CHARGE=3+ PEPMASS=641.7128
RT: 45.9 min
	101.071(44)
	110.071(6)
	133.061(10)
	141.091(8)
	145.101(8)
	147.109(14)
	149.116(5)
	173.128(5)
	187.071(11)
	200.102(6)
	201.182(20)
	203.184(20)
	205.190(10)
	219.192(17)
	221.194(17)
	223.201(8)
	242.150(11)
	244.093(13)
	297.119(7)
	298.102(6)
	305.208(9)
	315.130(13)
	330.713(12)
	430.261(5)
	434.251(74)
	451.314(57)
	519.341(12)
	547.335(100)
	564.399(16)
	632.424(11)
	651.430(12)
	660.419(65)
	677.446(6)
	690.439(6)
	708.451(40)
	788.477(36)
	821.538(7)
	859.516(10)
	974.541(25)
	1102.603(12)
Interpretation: [iTRAQ8plex]-ELLQADQLGSLK[iTRAQ8plex] (99%)
Modified residues: an iTRAQ 8-plex tag on the N-terminus and an iTRAQ 8-plex tag on K12
Bond coverage: 11 of 11
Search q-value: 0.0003
Residues the ladder does not order: none
Peak labels: b2 = 547.34 | b1 = 434.25 | b3 = 660.42 | y1 = 451.31 | immonium Q = 101.07 | y4 = 708.45 | b4 = 788.48 | b6 = 974.54 | y2 = 564.40 | QAD internal = 315.13 | DQ internal = 244.09 | y3 = 651.43 | b7 = 1102.60 | a2 = 519.34 | LQ internal = 242.15 | AD internal = 187.07 | a3 = 632.42 | b5 = 859.52 | y5 = 821.54 | QA internal = 200.10 | y4-18 = 690.44

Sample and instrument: Derived from Capra hircus. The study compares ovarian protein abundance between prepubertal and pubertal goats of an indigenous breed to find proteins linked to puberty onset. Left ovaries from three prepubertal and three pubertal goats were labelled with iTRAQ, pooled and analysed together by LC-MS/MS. Sample conditions: strain: Anhui white goat; material: ovary; itraq mix: prepubertal and pubertal ovaries. The sample was digested using trypsin. Tandem mass spectra were obtained on Q Exactive HF.